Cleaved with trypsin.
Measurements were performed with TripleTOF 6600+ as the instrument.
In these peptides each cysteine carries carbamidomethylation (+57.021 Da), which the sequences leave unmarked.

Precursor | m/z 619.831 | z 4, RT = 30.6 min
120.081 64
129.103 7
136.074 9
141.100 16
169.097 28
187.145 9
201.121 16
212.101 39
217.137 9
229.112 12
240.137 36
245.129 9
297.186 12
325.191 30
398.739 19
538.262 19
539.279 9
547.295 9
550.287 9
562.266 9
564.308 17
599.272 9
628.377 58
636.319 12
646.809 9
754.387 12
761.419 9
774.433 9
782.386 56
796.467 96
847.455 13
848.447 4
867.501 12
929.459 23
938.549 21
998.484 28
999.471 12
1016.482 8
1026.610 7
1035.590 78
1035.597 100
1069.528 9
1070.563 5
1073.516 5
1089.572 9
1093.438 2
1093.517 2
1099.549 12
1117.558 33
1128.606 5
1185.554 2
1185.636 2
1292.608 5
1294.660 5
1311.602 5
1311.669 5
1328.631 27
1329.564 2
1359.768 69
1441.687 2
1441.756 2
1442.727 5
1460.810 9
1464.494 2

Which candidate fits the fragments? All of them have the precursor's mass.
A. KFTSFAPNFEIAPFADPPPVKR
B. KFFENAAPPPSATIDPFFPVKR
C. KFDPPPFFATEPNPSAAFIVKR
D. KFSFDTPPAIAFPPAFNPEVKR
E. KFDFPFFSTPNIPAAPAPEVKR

KFDFPFFSTPNIPAAPAPEVKR, candidate E. b and y ions matched: 0 for A, 2 for B, 0 for C, 1 for D and 15 for E.

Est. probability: 99%
Fragment annotation:
1035.597 y10
796.467 y7
1359.768 y13
120.081 immonium F
628.377 y5
782.386 b6
212.101 internal PN
998.484 b8-H2O
169.097 internal PA
1328.631 b11
929.459 b7
938.549 y9
398.739 y7²⁺
538.262 b4
141.100 internal PA-CO
867.501 y8
754.387 a6
999.471 b8-NH3
245.129 internal FP
774.433 y15²⁺
1460.810 y14
1016.482 b8
1311.602 b11-NH3
1441.687 b12